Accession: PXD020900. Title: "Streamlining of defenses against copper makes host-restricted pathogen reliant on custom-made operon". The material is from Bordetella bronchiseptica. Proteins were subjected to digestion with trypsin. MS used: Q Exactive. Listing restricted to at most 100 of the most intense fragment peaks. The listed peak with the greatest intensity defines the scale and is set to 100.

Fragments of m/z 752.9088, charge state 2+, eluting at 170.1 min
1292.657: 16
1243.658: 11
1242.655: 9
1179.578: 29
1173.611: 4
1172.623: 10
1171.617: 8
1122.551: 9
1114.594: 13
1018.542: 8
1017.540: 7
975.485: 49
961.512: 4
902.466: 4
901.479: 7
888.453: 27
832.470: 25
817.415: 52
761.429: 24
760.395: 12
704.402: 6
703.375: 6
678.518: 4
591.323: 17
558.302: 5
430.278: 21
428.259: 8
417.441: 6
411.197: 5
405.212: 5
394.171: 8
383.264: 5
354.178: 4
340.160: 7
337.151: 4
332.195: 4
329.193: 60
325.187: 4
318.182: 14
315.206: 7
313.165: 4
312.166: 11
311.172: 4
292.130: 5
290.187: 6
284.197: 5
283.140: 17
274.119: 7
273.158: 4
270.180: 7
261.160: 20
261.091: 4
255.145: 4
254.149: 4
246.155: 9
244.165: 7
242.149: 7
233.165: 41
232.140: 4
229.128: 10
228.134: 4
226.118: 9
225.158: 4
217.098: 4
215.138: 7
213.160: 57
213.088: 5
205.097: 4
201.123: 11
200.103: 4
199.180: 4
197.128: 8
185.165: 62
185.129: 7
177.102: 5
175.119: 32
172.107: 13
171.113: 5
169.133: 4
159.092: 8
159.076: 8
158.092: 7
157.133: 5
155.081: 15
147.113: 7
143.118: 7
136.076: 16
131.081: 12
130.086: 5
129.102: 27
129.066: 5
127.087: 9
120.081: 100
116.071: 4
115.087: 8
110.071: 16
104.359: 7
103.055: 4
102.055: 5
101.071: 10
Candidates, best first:
1. IVLGFSAGGGTDAIAR, probability 0.99
PTMs: none
Explained intensity: 49%
Bonds covered: 11 of 15
Protein: Tripartite tricarboxylate transporter family receptor (L490_4580, A0ABR4RLJ1)
Peaks accounted for: 120.081 -> immonium F; 185.165 -> a(2); 213.160 -> b(2); 817.415 -> y(9); 975.485 -> y(11); 175.119 -> y(1); 1179.578 -> y(13); 888.453 -> y(10); 430.278 -> y(4); 1292.657 -> y(14); 318.182 -> internal LGF; 131.081 -> internal SA-28; 760.395 -> y(8); 101.071 -> internal AG-28; 229.128 -> y(2)-17; 1122.551 -> y(12); 246.155 -> y(2); 159.076 -> internal SA; 143.118 -> internal LG-28; 185.129 -> internal AI; 274.119 -> internal GFS-18; 270.180 -> internal VLG; 158.092 -> y(1)-17; 703.375 -> y(7); 157.133 -> internal AI-28; 292.130 -> internal GFS; 129.066 -> internal AG; 383.264 -> b(4); 405.212 -> internal LGFS; 171.113 -> internal LG; 177.102 -> internal GF-28; 205.097 -> internal GF
Another precursor seems to contribute: FLAGPGQAGIYVPGR, charge 2, m/z 751.91; its peaks: 232.140 -> y(2); 261.160 -> b(2); 329.193 -> y(3); 332.195 -> b(3); 428.259 -> y(4); 591.323 -> y(5); 761.429 -> y(7); 832.470 -> y(8); 1017.540 -> y(10); 1114.594 -> y(11); 1171.617 -> y(12); 1242.655 -> y(13)